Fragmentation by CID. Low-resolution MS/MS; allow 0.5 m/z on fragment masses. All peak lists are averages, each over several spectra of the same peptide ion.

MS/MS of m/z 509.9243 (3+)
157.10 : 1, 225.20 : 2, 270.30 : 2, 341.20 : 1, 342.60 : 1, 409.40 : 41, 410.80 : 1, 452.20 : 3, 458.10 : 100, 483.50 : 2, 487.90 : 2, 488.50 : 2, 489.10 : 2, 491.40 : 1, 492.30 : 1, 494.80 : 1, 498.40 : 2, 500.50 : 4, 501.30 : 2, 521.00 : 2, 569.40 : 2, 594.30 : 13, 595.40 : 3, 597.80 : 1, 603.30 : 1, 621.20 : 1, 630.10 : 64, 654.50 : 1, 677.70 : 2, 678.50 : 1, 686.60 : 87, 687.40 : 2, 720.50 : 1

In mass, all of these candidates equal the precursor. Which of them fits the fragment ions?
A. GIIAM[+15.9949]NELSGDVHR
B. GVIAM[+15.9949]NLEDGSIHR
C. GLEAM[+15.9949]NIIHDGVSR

Candidate B: GVIAM[+15.9949]NLEDGSIHR. Matched b and y ions per candidate: 2 for A, 11 for B and 2 for C.

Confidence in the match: confident, 99%
Fragment assignments:
y12^3	458.10
y12^2	686.60
y11^2	630.10
y10^2	594.30
b3	270.30